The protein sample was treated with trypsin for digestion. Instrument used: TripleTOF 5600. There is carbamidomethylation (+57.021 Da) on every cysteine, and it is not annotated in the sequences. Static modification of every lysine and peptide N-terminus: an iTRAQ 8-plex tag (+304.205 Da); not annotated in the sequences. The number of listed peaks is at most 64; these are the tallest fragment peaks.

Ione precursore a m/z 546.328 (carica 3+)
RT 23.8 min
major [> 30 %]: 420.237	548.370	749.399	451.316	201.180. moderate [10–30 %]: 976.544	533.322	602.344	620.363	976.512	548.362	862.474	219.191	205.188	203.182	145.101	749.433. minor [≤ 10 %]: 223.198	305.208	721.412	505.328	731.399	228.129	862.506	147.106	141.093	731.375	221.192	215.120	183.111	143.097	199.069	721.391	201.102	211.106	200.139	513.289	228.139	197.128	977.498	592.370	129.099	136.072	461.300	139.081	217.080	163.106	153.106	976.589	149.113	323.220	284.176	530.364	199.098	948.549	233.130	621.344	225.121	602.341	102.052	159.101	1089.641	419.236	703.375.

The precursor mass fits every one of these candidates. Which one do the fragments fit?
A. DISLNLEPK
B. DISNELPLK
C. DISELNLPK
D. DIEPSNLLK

C, that is, DISELNLPK. Number of matched b and y ions: 5 for A, 5 for B, 8 for C and 3 for D.

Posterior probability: 99%
Peak labels: 199.07 (internal SE-18); 217.08 (internal SE); 305.21 (cleaved tag); 420.24 (b1); 451.32 (y1); 505.33 (a2); 533.32 (b2); 548.37 (y2); 592.37 (a3); 602.34 (b3-18); 620.36 (b3); 731.40 (b4-18); 749.40 (b4); 862.47 (b5); 976.51 (b6)